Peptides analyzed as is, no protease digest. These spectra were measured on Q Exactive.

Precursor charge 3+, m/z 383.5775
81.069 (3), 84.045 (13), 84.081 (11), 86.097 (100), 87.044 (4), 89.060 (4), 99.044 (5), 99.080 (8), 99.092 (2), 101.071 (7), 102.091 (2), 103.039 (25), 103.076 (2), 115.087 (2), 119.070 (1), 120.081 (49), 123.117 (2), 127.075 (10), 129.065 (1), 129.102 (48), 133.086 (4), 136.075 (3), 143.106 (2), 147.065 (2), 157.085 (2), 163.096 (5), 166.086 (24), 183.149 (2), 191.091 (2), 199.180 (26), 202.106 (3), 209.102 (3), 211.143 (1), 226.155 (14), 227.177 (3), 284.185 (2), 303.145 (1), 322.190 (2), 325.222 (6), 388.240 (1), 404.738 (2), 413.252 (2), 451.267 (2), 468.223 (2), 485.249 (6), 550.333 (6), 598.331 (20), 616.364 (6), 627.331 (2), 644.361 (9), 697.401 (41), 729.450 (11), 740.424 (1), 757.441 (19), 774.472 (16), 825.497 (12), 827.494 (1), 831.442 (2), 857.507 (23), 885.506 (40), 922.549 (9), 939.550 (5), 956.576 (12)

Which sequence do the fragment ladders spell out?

Precursor at m/z 383.5775 and 3+, hence neutral mass 1147.711 Da.

For the y series, read from the C-terminus and start from water plus a proton (19.018):
y1 166.086: +147.068 = F
y2 322.190: +156.104 = R
y3 485.249: +163.059 = Y
y4 598.331: +113.082 = L/I
y5 697.401: +99.070 = V
y6 825.497: +128.096 = K
y7 922.549: +97.052 = P
Last y -> MH+ (whole peptide): 226.17 = a gap consistent with L/I + L/I

Combined: {226.17}PKVLYRF. These steps give only the mass of each gap. L stands for leucine or isoleucine, which have the same mass.

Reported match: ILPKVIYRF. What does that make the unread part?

IL weighs 226.168, for the gap of 226.17.
Its calculated mass is 1147.712 Da, and the precursor gives 1147.711.

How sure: near certain
Peak identities:
m/z 166.086: y1
m/z 322.190: y2
m/z 485.249: y3
m/z 598.331: y4
m/z 697.401: y5
m/z 825.497: y6
m/z 413.252: y6++
m/z 922.549: y7
m/z 227.177: b2
m/z 468.223: y3-NH3
m/z 404.738: y6-NH3++
m/z 199.180: a2
m/z 183.149: internal-LP-CO
m/z 211.143: internal-LP
m/z 226.155: internal-PK
m/z 325.222: internal-PKV
m/z 84.081: K-NH3 immonium
m/z 86.097: L/I immonium
m/z 120.081: F immonium
m/z 136.075: Y immonium